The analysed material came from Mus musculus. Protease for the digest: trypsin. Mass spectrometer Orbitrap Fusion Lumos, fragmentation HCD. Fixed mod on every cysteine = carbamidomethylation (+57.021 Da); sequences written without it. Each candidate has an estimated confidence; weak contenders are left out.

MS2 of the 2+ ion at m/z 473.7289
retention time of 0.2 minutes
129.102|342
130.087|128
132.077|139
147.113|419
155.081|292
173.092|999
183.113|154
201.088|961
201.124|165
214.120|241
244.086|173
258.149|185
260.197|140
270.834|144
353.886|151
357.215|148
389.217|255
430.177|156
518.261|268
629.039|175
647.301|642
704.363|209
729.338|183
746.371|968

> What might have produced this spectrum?
AEVEENQK
Match confidence: 0.98

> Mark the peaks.
147.11 (y(1)), 389.22 (y(3)), 518.26 (y(4)), 647.30 (y(5)), 746.37 (y(6)), 201.09 (b(2)), 129.10 (y(1)-H2O), 130.09 (y(1)-NH3), 258.15 (y(2)-NH3), 729.34 (y(6)-NH3), 173.09 (a(2))

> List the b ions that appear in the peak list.
b2.